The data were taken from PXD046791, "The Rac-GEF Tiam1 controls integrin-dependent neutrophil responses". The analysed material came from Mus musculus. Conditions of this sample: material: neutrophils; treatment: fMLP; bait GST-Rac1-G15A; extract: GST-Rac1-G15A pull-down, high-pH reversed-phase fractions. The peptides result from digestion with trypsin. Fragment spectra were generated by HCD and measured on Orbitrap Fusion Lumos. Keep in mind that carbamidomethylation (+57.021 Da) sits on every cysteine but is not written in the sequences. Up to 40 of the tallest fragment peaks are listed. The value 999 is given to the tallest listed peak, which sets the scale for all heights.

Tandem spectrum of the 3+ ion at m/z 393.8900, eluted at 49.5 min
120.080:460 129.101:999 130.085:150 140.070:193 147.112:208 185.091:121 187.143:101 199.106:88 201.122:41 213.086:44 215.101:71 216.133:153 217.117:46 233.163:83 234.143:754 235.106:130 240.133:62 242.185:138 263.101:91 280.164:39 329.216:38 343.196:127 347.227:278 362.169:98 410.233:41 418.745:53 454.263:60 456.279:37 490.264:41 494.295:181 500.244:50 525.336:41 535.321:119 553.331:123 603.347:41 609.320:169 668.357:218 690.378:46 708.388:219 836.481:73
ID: ETLKVDFLSK (very high, 99%)
Elemental formula: C54H90N12O17
Theoretical neutral mass: 1178.6547 Da
Matched intensity: 84%
Backbone bonds with an ion: 7 of 9
Source protein: Glutathione S-transferase class-mu 26 kDa isozyme (P08515)
Position in protein: 116-125
Organism: Schistosoma japonicum
Precursor neutral mass: 1178.648 Da
Termini: one end was not made by the enzyme
Interpreted peaks: y1-H2O at 129.10, y2 at 234.14, imm(F) at 120.08, y3 at 347.23, y6 at 708.39, b6-H2O at 668.36, y1 at 147.11, y4 at 494.30, y5 at 609.32, y2-H2O at 216.13, y1-NH3 at 130.09, internal LK at 242.19, internal DF-CO at 235.11, internal KVD at 343.20, b5-H2O at 553.33, internal VDF at 362.17, internal DF at 263.10, y7 at 836.48, internal VD at 215.10, b4-H2O at 454.26, y7++ at 418.75, y2-NH3 at 217.12, y6-H2O at 690.38, b2-H2O at 213.09, internal KVDF at 490.26, y7-NH3++ at 410.23, internal LS at 201.12, y3-H2O at 329.22, internal LKVD at 456.28